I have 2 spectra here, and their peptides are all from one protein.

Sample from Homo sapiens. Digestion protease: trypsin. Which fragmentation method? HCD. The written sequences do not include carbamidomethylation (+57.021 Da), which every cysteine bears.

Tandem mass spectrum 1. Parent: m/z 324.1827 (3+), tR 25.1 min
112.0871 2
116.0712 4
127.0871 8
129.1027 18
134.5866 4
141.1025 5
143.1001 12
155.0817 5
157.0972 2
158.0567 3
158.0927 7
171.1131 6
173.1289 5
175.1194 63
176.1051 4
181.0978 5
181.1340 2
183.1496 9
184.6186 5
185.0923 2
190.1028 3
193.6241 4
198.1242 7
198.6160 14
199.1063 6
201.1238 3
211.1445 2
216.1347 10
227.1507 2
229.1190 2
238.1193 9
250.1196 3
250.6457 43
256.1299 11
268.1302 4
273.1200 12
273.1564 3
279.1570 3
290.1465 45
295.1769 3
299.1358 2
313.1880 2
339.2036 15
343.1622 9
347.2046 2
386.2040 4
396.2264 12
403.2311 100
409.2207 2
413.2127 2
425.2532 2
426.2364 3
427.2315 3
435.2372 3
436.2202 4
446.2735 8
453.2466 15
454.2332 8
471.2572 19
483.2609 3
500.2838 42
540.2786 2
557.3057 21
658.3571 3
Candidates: {"KSPTGPLDR": 0.99}
Ions assigned:
112.0871 2 Imm-R-NH3
116.0712 4 unknown
127.0871 8 int(GP-CO)
129.1027 18 unknown
134.5866 4 unknown
141.1025 5 unknown
143.1001 12 unknown
155.0817 5 int(GP)
157.0972 2 b3++
158.0567 3 unknown
158.0927 7 y1-NH3
171.1131 6 unknown
173.1289 5 unknown
175.1194 63 y1
176.1051 4 unknown
181.0978 5 unknown
181.1340 2 unknown
183.1496 9 int(PL-CO)
184.6186 5 unknown
185.0923 2 int(SP)
190.1028 3 unknown
193.6241 4 unknown
198.1242 7 b2-H2O
198.6160 14 b4-H2O++
199.1063 6 b2-NH3
201.1238 3 int(LD-CO)
211.1445 2 int(PL)
216.1347 10 b2
227.1507 2 unknown
229.1190 2 int(LD)
238.1193 9 int(PTG-H2O)
250.1196 3 unknown
250.6457 43 y4++
256.1299 11 int(PTG)
268.1302 4 unknown
273.1200 12 y2-NH3
273.1564 3 unknown
279.1570 3 y5++
290.1465 45 y2
295.1769 3 b3-H2O
299.1358 2 unknown
313.1880 2 b3
339.2036 15 unknown
343.1622 9 int(SPTG)
347.2046 2 unknown
386.2040 4 y3-NH3
396.2264 12 b4-H2O
403.2311 100 y3
409.2207 2 unknown
413.2127 2 y8-NH3++
425.2532 2 unknown
426.2364 3 unknown
427.2315 3 unknown
435.2372 3 unknown
436.2202 4 unknown
446.2735 8 unknown
453.2466 15 b5-H2O
454.2332 8 b5-NH3
471.2572 19 b5
483.2609 3 y4-NH3
500.2838 42 y4
540.2786 2 y5-NH3
557.3057 21 y5
658.3571 3 y6

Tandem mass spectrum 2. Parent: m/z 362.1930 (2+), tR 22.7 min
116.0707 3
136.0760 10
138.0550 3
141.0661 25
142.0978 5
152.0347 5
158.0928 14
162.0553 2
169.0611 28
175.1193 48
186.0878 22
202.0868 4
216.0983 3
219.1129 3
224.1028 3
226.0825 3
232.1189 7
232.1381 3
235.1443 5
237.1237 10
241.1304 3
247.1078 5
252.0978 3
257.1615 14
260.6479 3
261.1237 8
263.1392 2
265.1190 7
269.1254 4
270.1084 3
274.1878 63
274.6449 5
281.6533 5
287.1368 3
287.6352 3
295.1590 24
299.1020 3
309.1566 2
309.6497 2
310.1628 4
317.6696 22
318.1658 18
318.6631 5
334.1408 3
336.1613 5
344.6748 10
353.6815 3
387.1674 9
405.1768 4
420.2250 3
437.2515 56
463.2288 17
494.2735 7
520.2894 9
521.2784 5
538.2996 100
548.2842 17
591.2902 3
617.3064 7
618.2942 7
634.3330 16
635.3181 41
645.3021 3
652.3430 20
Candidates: {"ANTYVR": 0.99}
Ions assigned:
116.0707 3 unknown
136.0760 10 Imm-Y
138.0550 3 unknown
141.0661 25 unknown
142.0978 5 unknown
152.0347 5 unknown
158.0928 14 a2
162.0553 2 unknown
169.0611 28 b2-NH3
175.1193 48 y1
186.0878 22 b2
202.0868 4 unknown
216.0983 3 int(NT)
219.1129 3 unknown
224.1028 3 unknown
226.0825 3 unknown
232.1189 7 unknown
232.1381 3 unknown
235.1443 5 int(YV-CO)
237.1237 10 int(TY-CO)
241.1304 3 unknown
247.1078 5 int(TY-H2O)
252.0978 3 unknown
257.1615 14 y2-NH3
260.6479 3 y4-H2O++
261.1237 8 unknown
263.1392 2 int(YV)
265.1190 7 int(TY)
269.1254 4 b3-H2O
270.1084 3 b3-NH3
274.1878 63 y2
274.6449 5 unknown
281.6533 5 unknown
287.1368 3 b3
287.6352 3 unknown
295.1590 24 unknown
299.1020 3 unknown
309.1566 2 unknown
309.6497 2 unknown
310.1628 4 unknown
317.6696 22 y5-H2O++
318.1658 18 y5-NH3++
318.6631 5 unknown
334.1408 3 unknown
336.1613 5 unknown
344.6748 10 unknown
353.6815 3 precursor-NH3++
387.1674 9 unknown
405.1768 4 unknown
420.2250 3 y3-NH3
437.2515 56 y3
463.2288 17 unknown
494.2735 7 unknown
520.2894 9 y4-H2O
521.2784 5 y4-NH3
538.2996 100 y4
548.2842 17 unknown
591.2902 3 unknown
617.3064 7 unknown
618.2942 7 unknown
634.3330 16 y5-H2O
635.3181 41 y5-NH3
645.3021 3 unknown
652.3430 20 y5

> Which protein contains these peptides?
Tropomodulin-4 (TMOD4, Q9NZQ9).

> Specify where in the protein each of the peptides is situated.
KSPTGPLDR (57-65), ANTYVR (222-227).

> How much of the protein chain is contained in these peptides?
In residues: 15 of 345, or 4%.